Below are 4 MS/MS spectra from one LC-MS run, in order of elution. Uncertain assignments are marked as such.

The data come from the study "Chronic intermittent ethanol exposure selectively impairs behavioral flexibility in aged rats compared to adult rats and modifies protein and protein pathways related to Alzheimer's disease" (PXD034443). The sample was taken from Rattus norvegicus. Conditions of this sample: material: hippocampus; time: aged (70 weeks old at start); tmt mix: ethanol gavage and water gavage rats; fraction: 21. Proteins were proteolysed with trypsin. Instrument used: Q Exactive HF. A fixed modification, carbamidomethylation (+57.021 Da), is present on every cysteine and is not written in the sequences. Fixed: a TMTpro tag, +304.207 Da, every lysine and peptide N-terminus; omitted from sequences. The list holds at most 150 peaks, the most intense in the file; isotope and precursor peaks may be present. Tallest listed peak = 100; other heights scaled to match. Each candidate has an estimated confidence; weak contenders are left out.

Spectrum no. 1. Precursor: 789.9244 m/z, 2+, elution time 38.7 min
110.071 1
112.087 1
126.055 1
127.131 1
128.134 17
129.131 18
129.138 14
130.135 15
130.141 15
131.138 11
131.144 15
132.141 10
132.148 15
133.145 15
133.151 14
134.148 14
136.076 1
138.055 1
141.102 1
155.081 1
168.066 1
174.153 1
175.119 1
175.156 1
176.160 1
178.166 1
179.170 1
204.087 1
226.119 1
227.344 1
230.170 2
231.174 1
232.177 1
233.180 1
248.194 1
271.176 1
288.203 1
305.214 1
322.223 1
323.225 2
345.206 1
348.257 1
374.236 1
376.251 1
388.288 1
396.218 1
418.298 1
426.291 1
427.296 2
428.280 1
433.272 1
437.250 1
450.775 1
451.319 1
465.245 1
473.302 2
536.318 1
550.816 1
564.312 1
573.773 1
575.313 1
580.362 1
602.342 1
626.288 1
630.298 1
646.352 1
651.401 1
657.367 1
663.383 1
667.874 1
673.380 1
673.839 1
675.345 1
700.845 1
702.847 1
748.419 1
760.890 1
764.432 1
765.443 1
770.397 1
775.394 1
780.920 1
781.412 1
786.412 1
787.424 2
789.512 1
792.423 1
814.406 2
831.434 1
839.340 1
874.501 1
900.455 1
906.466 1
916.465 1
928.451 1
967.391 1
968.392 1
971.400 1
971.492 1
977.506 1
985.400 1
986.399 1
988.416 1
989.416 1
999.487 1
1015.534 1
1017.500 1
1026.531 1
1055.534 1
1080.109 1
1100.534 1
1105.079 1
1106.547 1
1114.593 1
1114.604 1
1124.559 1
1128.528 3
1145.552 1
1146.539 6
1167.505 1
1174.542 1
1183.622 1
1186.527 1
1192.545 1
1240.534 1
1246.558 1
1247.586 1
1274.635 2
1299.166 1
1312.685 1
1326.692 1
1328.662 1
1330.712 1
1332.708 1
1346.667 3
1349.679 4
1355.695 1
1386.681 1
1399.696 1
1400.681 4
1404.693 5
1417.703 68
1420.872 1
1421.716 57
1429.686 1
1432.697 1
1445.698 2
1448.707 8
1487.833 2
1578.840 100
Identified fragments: {"451.32": "y1 +K", "602.34": "y2 +E[Cation:Na]", "673.38": "y3 +A", "787.42": "y4 +N", "916.47": "y5 +E", "1015.53": "y6 +V", "1114.60": "y7 +V", "465.25": "b1 +C", "564.31": "b2 +V", "663.38": "b3 +V", "792.42": "b4 +E", "906.47": "b5 +N", "977.51": "b6 +A", "1128.53": "b7 +E[Cation:Na]", "770.40": "y4-NH3", "437.25": "a1", "536.32": "a2", "764.43": "a4", "1100.53": "a7", "780.92": "p-H2O++", "781.41": "p-NH3++", "1578.84": "p", "305.21": "tag ion", "127.13": "reporter", "128.13": "reporter", "129.13": "reporter", "129.14": "reporter", "130.14": "reporter", "130.14": "reporter", "131.14": "reporter", "131.14": "reporter", "132.14": "reporter", "132.15": "reporter", "133.15": "reporter", "133.15": "reporter", "134.15": "reporter"}
First choice: CVVENAEK with a sodium ion in place of a proton (+21.982 Da); the site is not settled (confidence 40%); else another sequence or form (confidence 60%)

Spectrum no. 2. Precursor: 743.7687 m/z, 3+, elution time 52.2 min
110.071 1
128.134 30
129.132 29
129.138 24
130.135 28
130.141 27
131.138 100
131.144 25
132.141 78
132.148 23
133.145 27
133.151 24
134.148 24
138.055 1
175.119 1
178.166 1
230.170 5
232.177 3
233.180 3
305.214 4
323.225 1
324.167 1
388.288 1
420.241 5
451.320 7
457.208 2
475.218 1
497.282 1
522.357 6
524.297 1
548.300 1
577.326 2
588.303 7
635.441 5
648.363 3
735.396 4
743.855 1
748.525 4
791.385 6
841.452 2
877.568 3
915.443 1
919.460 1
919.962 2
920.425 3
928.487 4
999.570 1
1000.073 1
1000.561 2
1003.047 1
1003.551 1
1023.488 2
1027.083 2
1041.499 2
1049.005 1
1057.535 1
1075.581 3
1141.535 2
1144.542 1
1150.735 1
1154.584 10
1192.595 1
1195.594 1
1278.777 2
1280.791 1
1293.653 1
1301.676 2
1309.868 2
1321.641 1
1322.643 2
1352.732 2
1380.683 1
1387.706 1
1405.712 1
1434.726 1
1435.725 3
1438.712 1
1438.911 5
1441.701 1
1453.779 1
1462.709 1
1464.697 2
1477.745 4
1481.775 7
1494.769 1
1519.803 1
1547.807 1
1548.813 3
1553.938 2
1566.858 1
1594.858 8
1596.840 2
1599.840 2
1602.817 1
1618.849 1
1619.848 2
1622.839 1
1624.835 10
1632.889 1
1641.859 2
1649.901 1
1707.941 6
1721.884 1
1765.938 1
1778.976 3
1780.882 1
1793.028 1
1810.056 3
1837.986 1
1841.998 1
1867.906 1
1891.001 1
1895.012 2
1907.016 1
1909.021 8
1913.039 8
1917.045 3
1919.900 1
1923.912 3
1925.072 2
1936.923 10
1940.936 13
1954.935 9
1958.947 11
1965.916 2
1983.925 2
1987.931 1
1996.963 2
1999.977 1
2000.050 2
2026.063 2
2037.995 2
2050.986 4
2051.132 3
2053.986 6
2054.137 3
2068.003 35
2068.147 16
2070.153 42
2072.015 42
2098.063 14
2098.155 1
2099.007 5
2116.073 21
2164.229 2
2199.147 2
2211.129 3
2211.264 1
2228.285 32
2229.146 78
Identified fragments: {"451.32": "y1 +K", "522.36": "y2 +A", "635.44": "y3 +L", "748.53": "y4 +L", "877.57": "y5 +E", "1309.87": "y6 +K", "1438.91": "y7 +E", "1553.94": "y8 +D", "1810.06": "y10 +QQ", "420.24": "b1 +N[Deamidated]", "548.30": "b2 +Q", "791.39": "b4 +QD", "920.43": "b5 +E", "1352.73": "b6 +K", "1481.78": "b7 +E", "1594.86": "b8 +L", "1707.94": "b9 +L", "1778.98": "b10 +A", "1793.03": "y10-NH3", "648.36": "a3", "1453.78": "a7", "1566.86": "a8", "305.21": "tag ion", "128.13": "reporter", "129.13": "reporter", "129.14": "reporter", "130.14": "reporter", "130.14": "reporter", "131.14": "reporter", "131.14": "reporter", "132.14": "reporter", "132.15": "reporter", "133.15": "reporter", "133.15": "reporter", "134.15": "reporter"}
First choice: N[Deamidated]QQDEKELLAK (confidence 90%)

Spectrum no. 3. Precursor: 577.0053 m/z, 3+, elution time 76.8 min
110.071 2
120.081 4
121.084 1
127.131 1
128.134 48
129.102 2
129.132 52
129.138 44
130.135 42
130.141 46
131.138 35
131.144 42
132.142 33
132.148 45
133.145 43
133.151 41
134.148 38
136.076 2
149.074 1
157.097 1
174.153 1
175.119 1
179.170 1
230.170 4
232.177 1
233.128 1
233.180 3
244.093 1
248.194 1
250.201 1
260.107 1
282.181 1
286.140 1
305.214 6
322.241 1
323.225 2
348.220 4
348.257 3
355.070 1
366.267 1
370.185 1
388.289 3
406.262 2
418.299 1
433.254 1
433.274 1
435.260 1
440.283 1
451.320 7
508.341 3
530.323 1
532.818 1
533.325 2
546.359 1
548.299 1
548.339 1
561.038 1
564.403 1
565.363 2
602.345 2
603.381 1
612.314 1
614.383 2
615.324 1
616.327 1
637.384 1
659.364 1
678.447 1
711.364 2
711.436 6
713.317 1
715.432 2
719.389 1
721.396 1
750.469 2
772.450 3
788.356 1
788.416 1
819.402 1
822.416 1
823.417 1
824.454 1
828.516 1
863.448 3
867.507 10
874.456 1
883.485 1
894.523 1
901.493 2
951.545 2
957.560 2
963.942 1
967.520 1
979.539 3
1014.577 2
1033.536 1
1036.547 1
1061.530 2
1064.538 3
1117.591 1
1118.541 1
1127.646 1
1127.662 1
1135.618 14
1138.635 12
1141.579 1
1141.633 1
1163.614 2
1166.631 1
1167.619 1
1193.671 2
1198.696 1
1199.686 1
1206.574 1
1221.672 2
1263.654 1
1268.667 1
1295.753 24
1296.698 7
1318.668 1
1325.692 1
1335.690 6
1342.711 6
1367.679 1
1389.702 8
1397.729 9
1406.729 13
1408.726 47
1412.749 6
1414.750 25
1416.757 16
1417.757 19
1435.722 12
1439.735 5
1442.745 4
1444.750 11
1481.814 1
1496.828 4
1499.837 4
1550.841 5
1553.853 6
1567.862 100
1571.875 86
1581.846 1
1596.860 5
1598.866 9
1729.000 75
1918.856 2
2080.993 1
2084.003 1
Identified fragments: {"451.32": "y1 +K", "508.34": "y2 +G", "637.38": "y3 +E", "750.47": "y4 +L", "901.49": "y5 +E[Cation:Na]", "1014.58": "y6 +L", "1127.66": "y7 +L", "1198.70": "y8 +A", "1295.75": "y9 +P", "602.35": "b3 +EPA", "715.43": "b4 +L", "828.52": "b5 +L", "979.54": "b6 +E[Cation:Na]", "1221.67": "b8 +LE", "883.49": "y5-H2O", "406.26": "a1", "951.55": "a6", "1193.67": "a8", "1729.00": "p", "305.21": "tag ion", "127.13": "reporter", "128.13": "reporter", "129.13": "reporter", "129.14": "reporter", "130.14": "reporter", "130.14": "reporter", "131.14": "reporter", "131.14": "reporter", "132.14": "reporter", "132.15": "reporter", "133.15": "reporter", "133.15": "reporter", "134.15": "reporter"}
First choice: EPALLELEGK plus a sodium ion in place of a proton (+21.982 Da), site not determined (confidence 40%); else another sequence or form (confidence 60%)

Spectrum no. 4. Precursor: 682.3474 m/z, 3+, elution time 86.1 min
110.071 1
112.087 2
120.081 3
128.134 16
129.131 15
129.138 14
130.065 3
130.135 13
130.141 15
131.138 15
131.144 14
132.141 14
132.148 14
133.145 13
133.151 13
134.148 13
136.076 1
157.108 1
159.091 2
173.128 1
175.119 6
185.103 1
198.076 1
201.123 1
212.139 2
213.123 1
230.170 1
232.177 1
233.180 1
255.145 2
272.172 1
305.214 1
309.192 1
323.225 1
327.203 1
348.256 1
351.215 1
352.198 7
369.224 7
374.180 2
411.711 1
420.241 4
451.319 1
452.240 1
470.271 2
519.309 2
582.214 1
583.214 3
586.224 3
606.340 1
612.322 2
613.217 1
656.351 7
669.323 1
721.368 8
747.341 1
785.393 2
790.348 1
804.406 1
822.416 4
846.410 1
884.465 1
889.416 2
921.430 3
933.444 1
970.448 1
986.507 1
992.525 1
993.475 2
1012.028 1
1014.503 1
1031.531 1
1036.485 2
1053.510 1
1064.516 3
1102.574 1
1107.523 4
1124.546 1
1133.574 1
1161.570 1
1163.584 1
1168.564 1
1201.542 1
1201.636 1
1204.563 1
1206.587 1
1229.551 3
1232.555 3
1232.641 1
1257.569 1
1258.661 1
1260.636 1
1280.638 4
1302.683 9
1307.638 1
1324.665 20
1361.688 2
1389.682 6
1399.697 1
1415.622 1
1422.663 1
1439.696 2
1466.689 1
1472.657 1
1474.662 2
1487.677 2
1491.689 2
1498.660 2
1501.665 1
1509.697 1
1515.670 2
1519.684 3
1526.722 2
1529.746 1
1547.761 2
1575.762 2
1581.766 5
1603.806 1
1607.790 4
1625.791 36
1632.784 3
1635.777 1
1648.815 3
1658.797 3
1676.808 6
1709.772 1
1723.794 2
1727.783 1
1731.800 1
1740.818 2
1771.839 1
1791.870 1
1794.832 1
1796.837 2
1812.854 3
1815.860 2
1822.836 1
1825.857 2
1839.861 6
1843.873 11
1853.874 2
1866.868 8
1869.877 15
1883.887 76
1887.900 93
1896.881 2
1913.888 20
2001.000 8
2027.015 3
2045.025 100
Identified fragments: no ion series assigned
First choice: no confident match